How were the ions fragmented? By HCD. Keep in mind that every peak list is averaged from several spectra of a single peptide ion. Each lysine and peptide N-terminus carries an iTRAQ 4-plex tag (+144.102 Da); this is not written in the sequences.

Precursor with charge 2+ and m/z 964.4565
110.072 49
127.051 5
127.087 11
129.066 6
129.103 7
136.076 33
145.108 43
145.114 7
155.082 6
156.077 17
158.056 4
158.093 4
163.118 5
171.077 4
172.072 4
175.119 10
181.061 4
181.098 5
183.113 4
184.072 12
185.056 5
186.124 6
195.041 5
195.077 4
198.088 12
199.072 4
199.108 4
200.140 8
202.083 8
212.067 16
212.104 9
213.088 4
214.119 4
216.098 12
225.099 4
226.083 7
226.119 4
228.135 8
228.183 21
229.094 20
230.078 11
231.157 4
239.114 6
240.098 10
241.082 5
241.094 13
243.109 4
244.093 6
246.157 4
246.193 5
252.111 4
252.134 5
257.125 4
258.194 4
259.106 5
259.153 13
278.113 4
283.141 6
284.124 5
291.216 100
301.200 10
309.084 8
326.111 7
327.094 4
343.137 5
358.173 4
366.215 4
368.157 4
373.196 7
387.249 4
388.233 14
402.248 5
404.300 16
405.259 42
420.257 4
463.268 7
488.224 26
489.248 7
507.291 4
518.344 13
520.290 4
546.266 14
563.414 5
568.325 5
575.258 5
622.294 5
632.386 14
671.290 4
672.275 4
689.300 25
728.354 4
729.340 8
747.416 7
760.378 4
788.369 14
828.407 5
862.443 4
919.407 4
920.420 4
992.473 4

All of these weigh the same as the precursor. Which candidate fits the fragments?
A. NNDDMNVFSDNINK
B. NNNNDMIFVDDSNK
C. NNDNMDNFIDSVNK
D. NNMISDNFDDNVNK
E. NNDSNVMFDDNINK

Final answer: E, NNDSNVMFDDNINK.

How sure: 99%
Peak labels: cleaved tag = 145.11, a1+ = 231.16, b1+ = 259.15, y1+ = 291.22, b2+ = 373.20, y2-H2O+ = 387.25, y2-NH3+ = 388.23, y2+ = 405.26, b3+ = 488.22, y3+ = 518.34, b4+ = 575.26, y4+ = 632.39, b5-H2O+ = 671.29, b5-NH3+ = 672.28, b5+ = 689.30, y5+ = 747.42, a6+ = 760.38, b6+ = 788.37, y6+ = 862.44, b7+ = 919.41, b7+ 13C = 920.42